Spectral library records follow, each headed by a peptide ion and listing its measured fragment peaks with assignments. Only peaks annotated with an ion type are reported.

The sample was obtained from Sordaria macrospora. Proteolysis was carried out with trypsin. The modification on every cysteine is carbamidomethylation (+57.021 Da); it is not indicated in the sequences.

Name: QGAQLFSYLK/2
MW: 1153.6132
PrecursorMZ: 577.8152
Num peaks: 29
84.0447 328 imm. Q-NH3
84.0810 271 imm. K-NH3
86.0967 999 imm. L/I
101.0711 463 a1
120.0809 267 imm. F
129.1024 531 y1-H2O
130.0862 311 y1-NH3
136.0758 607 imm. Y
147.1129 647 y1
186.0871 170 b2
200.1024 406 internal-AQ
240.0974 302 b3-NH3
257.1242 666 b3
260.1973 451 y2
368.1565 719 b4-NH3
423.2596 207 y3
480.2555 142 b5-H2O
481.2416 264 b5-NH3
510.2919 552 y4
568.8073 838 parent-H2O^2
627.3243 136 b6-H2O
657.3589 992 y5
714.3548 220 b7-H2O
770.4426 553 y6
877.4197 321 b8-H2O
881.4775 312 y7-NH3
969.5354 151 y8
990.5103 156 b9-H2O
1026.5613 154 y9
Estimated probability: 0.99

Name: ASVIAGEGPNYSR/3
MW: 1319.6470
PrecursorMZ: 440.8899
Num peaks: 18
129.0659 150 internal-AG
136.0756 303 imm. Y
157.1338 244 internal-IA-CO
159.0764 357 b2
175.1185 341 y1
185.1281 220 internal-IA
187.0711 300 internal-GE
212.1027 155 internal-PN
240.1343 752 b3-H2O
258.1456 304 b3
262.1511 405 y2
425.2130 556 y3
522.2291 200 y4-NH3
539.2540 705 y4
636.3049 999 y5
693.3323 859 y6
879.3930 387 y8
950.4279 220 y9
Estimated probability: 0.99